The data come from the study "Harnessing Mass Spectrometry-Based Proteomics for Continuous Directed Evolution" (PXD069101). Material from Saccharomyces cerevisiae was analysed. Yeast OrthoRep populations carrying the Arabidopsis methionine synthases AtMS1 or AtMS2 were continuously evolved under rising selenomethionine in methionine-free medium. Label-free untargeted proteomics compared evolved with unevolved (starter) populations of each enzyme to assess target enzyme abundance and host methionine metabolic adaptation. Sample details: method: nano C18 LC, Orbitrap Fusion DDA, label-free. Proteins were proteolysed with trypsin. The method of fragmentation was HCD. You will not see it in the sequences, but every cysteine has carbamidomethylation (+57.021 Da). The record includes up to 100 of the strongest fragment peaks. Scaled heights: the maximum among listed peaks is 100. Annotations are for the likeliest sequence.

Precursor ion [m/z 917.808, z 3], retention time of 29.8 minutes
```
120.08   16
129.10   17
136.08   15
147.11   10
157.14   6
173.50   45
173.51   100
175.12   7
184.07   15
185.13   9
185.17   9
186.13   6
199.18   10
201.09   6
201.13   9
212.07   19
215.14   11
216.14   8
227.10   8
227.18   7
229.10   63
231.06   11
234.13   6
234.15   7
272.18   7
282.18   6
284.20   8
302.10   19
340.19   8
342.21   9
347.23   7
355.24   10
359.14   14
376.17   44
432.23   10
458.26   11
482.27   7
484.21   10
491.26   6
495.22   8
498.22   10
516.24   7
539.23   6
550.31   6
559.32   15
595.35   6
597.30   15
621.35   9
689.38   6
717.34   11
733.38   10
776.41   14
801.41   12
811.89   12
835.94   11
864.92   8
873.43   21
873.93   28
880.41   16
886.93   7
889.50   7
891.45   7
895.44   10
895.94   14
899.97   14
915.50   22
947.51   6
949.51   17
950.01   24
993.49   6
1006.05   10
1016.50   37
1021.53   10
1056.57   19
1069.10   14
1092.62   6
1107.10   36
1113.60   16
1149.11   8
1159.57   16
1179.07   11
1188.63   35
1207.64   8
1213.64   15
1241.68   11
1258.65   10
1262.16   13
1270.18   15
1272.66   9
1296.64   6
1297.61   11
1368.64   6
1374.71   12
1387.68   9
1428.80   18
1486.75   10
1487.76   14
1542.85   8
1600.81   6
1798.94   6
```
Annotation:
147.11 y1 +K
234.15 y2 +S
347.23 y3 +L
559.32 y5 +PD
733.38 y7 +SS
1016.50 y10 +PAD
1258.65 y12 +NK
1387.68 y13 +E
1486.75 y14 +V
835.94 y16++ +AI
1798.94 y17 +Q
899.97 y17++
949.51 y18++ +V
1006.05 y19++ +L
1056.57 y20++ +T
1107.10 y21++ +T
1188.63 y22++ +Y
1262.16 y23++ +F
229.10 b2 +NN
376.17 b3 +F
539.23 b4 +Y
129.10 y1-H2O
216.14 y2-H2O
891.45 y17-NH3++
212.07 b2-NH3
359.14 b3-NH3
284.20 int. AIV
342.21 int. IVE
120.08 imm(F)
136.08 imm(Y)
950.01 y18++ isotope
1487.76 y14 isotope
Top hit: NNFYTTLVQAIVENKPADSSPDLSK (secure)
Modified residues: none; Chemical formula: C121H191N31O42; Theoretical neutral mass: 2750.3763 Da; Bonds covered: 17 of 24; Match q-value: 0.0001; Protein's organism: Saccharomyces cerevisiae; Order not fixed by the main ion series: A10-I11, N14-K15, P16-D18, P21-D22